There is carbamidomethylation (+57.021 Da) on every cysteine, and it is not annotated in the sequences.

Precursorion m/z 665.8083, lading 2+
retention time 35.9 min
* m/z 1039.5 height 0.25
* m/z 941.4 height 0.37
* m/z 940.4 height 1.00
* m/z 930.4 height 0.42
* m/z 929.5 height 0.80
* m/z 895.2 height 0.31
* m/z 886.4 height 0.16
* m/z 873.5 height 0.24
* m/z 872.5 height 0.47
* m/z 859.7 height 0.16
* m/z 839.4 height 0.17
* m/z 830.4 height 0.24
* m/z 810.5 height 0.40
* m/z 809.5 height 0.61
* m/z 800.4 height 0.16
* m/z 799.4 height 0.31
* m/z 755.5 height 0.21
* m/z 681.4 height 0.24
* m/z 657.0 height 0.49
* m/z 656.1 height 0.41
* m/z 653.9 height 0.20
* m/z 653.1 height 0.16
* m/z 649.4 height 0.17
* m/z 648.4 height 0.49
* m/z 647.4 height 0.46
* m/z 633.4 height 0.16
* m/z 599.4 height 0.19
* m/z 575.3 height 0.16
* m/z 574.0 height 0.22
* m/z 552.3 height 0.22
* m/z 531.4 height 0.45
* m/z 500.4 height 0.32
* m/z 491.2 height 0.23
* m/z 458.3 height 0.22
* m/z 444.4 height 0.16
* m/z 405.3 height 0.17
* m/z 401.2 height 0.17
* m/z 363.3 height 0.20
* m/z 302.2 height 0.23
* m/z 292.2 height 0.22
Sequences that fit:
* YGAVMQEFSNGK [0.99]
PTMs: none
Molecular formula: C58H87N15O19S
Bond coverage: 6 of 11
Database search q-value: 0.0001
What each peak is: 405.3 -> y4 | 552.3 -> y5 | 681.4 -> y6 | 809.5 -> y7 | 940.4 -> y8 | 1039.5 -> y9 | 292.2 -> b3 | 363.3 -> a4 | 657.0 -> prec-18^2 | 810.5 -> y7 M+1 | 941.4 -> y8 M+1

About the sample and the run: The biological material was derived from Chlamydomonas reinhardtii. Sample conditions: run type: fraction series; material: whole cells; fraction: 50. Protein cleavage by trypsin. The technique used to fragment the peptides was CID. MS2 resolution: low (0.5 m/z tolerance).